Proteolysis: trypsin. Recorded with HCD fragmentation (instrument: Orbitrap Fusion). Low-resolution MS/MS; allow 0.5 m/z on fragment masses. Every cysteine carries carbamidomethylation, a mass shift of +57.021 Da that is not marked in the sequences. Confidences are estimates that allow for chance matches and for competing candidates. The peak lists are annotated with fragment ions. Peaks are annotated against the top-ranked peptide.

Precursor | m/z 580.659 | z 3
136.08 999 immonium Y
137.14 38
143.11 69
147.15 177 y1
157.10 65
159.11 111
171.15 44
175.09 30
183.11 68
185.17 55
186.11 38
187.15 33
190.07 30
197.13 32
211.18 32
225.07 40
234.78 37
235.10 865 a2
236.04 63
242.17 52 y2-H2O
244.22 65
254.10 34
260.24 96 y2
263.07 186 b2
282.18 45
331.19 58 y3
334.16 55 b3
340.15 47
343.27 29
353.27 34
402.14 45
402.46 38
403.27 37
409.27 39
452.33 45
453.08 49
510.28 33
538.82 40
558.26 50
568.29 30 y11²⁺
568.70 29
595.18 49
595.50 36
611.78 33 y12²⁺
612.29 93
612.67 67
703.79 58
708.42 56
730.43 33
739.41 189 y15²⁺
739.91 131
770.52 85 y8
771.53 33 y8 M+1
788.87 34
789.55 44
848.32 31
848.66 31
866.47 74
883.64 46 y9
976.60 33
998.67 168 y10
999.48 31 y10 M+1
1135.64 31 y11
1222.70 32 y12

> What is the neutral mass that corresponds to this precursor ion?
Subtract 1.00728 from the m/z and multiply the result by 3: 1738.955 Da.

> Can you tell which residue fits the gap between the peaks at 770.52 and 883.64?
The peaks are 113.12 apart, matching leucine or isoleucine (L/I) with residue mass 113.08.

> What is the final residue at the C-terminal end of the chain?
Lysine (K)

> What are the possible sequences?
* YVAALSHDLGTPIAALK 99%

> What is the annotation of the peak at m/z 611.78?
The peak at m/z 611.78 belongs to y12²⁺, i.e. the last 12 residues (SHDLGTPIAALK), charge 2+.

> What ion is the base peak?
mz=136.08; ion=immonium Y; description=the immonium ion of tyrosine

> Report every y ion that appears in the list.
y1, y2, y3, y8, y9, y10, y11, y12 and y15.